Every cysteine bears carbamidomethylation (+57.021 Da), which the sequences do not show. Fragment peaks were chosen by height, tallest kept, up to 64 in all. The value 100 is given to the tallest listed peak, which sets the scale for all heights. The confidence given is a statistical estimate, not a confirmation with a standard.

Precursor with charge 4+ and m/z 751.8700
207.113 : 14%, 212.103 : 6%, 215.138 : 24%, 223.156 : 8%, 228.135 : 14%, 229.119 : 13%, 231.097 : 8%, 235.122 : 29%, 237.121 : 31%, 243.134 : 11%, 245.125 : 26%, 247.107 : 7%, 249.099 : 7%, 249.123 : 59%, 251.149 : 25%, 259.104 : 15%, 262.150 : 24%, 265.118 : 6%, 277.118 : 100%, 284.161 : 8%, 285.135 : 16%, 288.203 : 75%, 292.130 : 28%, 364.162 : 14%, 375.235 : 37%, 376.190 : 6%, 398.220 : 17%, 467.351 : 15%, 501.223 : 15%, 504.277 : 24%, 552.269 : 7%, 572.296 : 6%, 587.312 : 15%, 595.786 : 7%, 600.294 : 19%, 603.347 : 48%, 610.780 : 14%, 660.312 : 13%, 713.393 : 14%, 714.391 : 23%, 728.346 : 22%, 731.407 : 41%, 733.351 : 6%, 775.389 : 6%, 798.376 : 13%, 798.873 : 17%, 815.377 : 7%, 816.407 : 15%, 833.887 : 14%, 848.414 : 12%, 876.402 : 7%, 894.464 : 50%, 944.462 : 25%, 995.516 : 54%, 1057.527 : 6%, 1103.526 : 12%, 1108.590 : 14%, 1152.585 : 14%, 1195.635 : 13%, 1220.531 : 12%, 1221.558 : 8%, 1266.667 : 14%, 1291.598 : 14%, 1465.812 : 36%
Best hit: FEVPHEHVQSFSGNAAASLTYQVEISR as its M+1 isotope - 0.90
Monoisotopic mass: 3002.4522 Da
From protein: Maltase-glucoamylase (MGAM, O43451)
Stretches of unproven order: F1-E2, P4-H7, V8-Q9, F11-N14, S26-R27
Peaks accounted for:
207.113 : 14% = unassigned, 212.103 : 6% = unassigned, 215.138 : 24% = internal LT, 223.156 : 8% = unassigned, 228.135 : 14% = internal VQ, 229.119 : 13% = internal EV, 231.097 : 8% = unassigned, 235.122 : 29% = unassigned, 237.121 : 31% = internal TY-CO, 243.134 : 11% = internal EI, 245.125 : 26% = y2-NH3, 247.107 : 7% = internal TY-H2O, 249.099 : 7% = unassigned, 249.123 : 59% = a2, 251.149 : 25% = unassigned, 259.104 : 15% = b2-H2O, 262.150 : 24% = y2, 265.118 : 6% = internal TY, 277.118 : 100% = b2, 284.161 : 8% = unassigned, 285.135 : 16% = unassigned, 288.203 : 75% = unassigned, 292.130 : 28% = internal YQ, 364.162 : 14% = internal PHE, 375.235 : 37% = y3, 376.190 : 6% = b3, 398.220 : 17% = unassigned, 467.351 : 15% = unassigned, 501.223 : 15% = internal PHEH, 504.277 : 24% = y4, 552.269 : 7% = b9++, 572.296 : 6% = unassigned, 587.312 : 15% = unassigned, 595.786 : 7% = b10++, 600.294 : 19% = unassigned, 603.347 : 48% = y5, 610.780 : 14% = unassigned, 660.312 : 13% = b11-H2O++, 713.393 : 14% = y6-H2O, 714.391 : 23% = y6-H2O isotope, 728.346 : 22% = internal PHEHVQ, 731.407 : 41% = y6, 733.351 : 6% = unassigned, 775.389 : 6% = unassigned, 798.376 : 13% = b14++, 798.873 : 17% = b14++ isotope, 815.377 : 7% = unassigned, 816.407 : 15% = unassigned, 833.887 : 14% = b15++, 848.414 : 12% = unassigned, 876.402 : 7% = b7, 894.464 : 50% = y7, 944.462 : 25% = unassigned, 995.516 : 54% = y8, 1057.527 : 6% = unassigned, 1103.526 : 12% = b9, 1108.590 : 14% = y9, 1152.585 : 14% = unassigned, 1195.635 : 13% = y10, 1220.531 : 12% = unassigned, 1221.558 : 8% = unassigned, 1266.667 : 14% = y11, 1291.598 : 14% = unassigned, 1465.812 : 36% = unassigned

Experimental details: In terms of species, the sample is from Homo sapiens. The sample: material: urinary exosomes. Cleaved with trypsin. MS2 fragmentation method: HCD.